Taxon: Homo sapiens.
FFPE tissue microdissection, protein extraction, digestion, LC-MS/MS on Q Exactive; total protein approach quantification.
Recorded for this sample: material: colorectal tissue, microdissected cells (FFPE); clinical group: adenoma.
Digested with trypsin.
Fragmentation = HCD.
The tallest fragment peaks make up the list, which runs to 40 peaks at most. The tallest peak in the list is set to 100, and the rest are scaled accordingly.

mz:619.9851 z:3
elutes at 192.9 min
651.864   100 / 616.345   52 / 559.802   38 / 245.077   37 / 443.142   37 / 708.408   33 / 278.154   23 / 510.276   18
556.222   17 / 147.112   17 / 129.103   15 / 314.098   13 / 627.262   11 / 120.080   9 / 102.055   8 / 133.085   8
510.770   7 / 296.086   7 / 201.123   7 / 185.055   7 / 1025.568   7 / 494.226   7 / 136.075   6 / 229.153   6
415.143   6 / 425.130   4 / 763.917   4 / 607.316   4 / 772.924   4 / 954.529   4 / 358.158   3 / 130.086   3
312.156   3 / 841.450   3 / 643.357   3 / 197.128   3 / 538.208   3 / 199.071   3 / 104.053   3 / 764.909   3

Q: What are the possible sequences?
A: (-17.03)-QSDELALVRQQLSEMK - 0.99

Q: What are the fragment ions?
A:
102.06: Imm-E
104.05: Imm-M
129.10: y1-H2O
130.09: y1-NH3
147.11: y1
199.07: b2
201.12: int(LS)
245.08: int(DE)
278.15: y2
296.09: b3-H2O
314.10: b3
358.16: int(DEL)
415.14: a4
425.13: b4-H2O
443.14: b4
494.23: y4
538.21: b5-H2O
556.22: b5
559.80: y9(2+)
607.32: y5
616.35: y10(2+)
627.26: b6
643.36: y11-NH3(2+)
651.86: y11(2+)
708.41: y12(2+)
763.92: y13-H2O(2+)
772.92: y13(2+)

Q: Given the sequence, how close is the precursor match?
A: That is an error of +1.8 ppm, since the calculated m/z is 619.9840.

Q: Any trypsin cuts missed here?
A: Yes: after R9 (1 in all).

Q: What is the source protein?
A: Ribosome-binding protein 1 (RRBP1, Q9P2E9), residues 1247 to 1262.

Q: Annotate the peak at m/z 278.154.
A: The peak at m/z 278.154 belongs to y2, i.e. the last 2 residues (MK), charge 1+.